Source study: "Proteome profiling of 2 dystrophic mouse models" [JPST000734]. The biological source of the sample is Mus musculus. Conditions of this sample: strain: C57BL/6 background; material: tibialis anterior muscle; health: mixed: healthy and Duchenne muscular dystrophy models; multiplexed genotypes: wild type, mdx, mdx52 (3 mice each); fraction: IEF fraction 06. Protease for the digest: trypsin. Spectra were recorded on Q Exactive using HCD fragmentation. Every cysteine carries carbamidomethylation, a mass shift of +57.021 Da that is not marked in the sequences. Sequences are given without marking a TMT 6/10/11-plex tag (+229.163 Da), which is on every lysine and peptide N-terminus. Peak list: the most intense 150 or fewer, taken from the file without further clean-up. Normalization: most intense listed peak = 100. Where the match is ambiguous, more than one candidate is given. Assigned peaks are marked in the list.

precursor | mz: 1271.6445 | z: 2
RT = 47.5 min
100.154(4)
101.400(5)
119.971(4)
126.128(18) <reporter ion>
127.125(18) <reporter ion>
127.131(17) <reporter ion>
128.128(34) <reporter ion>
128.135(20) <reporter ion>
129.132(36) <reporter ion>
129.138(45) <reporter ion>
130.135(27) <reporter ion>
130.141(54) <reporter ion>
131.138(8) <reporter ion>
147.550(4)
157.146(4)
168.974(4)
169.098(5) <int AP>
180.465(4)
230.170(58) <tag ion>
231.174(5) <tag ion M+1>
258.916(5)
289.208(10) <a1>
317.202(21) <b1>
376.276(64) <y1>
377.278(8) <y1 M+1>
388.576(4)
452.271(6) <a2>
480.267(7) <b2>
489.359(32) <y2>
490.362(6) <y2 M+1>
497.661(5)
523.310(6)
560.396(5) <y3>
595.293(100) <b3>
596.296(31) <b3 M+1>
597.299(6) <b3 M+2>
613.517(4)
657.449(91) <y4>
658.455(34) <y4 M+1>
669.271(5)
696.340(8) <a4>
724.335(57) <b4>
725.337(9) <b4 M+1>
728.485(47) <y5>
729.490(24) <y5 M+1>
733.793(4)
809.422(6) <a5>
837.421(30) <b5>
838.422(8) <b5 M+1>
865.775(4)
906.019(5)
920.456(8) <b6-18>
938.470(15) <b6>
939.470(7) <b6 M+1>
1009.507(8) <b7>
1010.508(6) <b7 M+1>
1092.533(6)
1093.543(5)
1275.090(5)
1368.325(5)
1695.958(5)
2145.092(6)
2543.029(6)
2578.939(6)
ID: SYDEITAM(ox)TGDGVNDAPALK
Confidence in the match: 0.99
Could also be: none in contention
Mods: oxidation on M8
Calculated monoisotopic mass: 2541.2674 Da
Precursor mass error: +2.8 ppm
Share of listed intensity explained: 90%
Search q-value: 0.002
Taxon: Mus musculus
Precursor neutral mass: 2541.274 Da
Peptide ends: one end was not made by the enzyme